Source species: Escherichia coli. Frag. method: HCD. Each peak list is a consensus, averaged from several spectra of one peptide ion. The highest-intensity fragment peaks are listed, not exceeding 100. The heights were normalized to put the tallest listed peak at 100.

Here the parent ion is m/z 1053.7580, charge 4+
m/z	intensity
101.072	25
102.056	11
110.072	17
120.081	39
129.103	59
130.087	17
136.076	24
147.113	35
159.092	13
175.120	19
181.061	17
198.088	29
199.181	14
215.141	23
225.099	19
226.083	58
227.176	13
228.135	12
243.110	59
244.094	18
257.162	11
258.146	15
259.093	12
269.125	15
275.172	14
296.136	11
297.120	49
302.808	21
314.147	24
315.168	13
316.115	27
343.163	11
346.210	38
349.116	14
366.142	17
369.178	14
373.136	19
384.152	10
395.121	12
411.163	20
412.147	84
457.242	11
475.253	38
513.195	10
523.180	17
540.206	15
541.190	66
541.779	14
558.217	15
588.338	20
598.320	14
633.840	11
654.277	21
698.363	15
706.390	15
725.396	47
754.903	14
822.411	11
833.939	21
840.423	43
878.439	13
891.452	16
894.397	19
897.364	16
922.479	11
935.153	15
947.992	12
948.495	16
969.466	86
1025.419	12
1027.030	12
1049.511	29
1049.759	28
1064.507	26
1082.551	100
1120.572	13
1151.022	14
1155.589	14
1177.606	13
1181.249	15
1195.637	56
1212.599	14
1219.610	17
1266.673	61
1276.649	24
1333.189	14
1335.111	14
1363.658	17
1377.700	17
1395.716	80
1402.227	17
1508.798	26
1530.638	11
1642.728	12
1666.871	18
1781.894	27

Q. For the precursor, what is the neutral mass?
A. Computed: 4211.003 Da. Method: (m/z − 1.00728) × 4.

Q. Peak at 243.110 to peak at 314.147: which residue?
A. The spacing comes out at 71.037. That corresponds to alanine (A), residue mass 71.037.

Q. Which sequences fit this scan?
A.
1) QNADEINEEFEEVIKDAANSAIDGTIEALLEDHIEAQK (99%)

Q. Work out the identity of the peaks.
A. a1 = 101.072, imm(E) = 102.056, imm(H) = 110.072, imm(F) = 120.081, y1-H2O = 129.103, y1-NH3 = 130.087, y1 = 147.113, LL-CO internal = 199.181, TI internal = 215.141, b2-H2O = 225.099, b2-NH3 = 226.083, LL internal = 227.176, IN internal = 228.135, b2 = 243.110, NE internal = 244.094, y2-H2O = 257.162, y2-NH3 = 258.146, EE internal = 259.093, y2 = 275.172, b3-H2O = 296.136, b3-NH3 = 297.120, b3 = 314.147, KDA internal = 315.168, ADE internal = 316.115, y3 = 346.210, NEE internal = 373.136, b4-H2O = 411.163, b4-NH3 = 412.147, y4-H2O = 457.242, y4 = 475.253, b5-H2O = 540.206, b5-NH3 = 541.190, y9^2 = 541.779, b5 = 558.217, y5 = 588.338, y10^2 = 598.320, y11^2 = 633.840, b6-NH3 = 654.277, y12^2 = 698.363, y6 = 725.396, y13^2 = 754.903, y7-H2O = 822.411, y15^2 = 833.939, y7 = 840.423, y16^2 = 891.452, b8-NH3 = 897.364, y17^2 = 947.992, y17^2 isotope = 948.495, y8 = 969.466, b9-H2O = 1025.419, y19^2 = 1027.030, prec-NH3^4 = 1049.511, prec-NH3^4 isotope = 1049.759, y9 = 1082.551, b21-NH3^2 = 1151.022, y32^3 = 1181.249, y10 = 1195.637, y23^2 = 1212.599, y11 = 1266.673, y24^2 = 1276.649, y25^2 = 1333.189, y12-H2O = 1377.700, y12 = 1395.716, y13 = 1508.798, b13-NH3 = 1530.638, b14-H2O = 1642.728, y15 = 1666.871, y16 = 1781.894